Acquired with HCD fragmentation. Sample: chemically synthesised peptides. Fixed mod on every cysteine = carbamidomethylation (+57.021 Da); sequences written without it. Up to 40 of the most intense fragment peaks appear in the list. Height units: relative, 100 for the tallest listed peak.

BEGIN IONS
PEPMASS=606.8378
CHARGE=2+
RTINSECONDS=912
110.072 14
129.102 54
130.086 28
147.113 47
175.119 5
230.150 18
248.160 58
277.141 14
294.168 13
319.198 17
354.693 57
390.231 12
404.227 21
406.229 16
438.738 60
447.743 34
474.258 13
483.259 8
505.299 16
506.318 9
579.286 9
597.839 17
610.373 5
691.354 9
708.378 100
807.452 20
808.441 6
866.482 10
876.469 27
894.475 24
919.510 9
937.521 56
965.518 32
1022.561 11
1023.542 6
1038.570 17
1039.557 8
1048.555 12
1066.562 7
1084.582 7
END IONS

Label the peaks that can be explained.
y1 +K = 147.113, y2 +T = 248.160, y3 +A = 319.198, y4 +S = 406.229, y5 +V = 505.299, y9 = 919.510, b2 +HR = 294.168, b4 +LV = 506.318, b6 +SD = 708.378, b6++ = 354.693, b7 +V = 807.452, b7++ = 404.227, b8 +S = 894.475, b8++ = 447.743, b9 +A = 965.518, b9++ = 483.259, b10 +T = 1066.562, y1-H2O = 129.102, y1-NH3 = 130.086, y2-H2O = 230.150, b2-NH3 = 277.141, b6-NH3 = 691.354, b8-H2O = 876.469, b8-H2O++ = 438.738, b9-H2O++ = 474.258, b10-H2O = 1048.555, a8 = 866.482, a9 = 937.521, a10 = 1038.570, prec-H2O++ = 597.839, imm. H = 110.072

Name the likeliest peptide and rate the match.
{"HRLVSDVSATK": "very high"}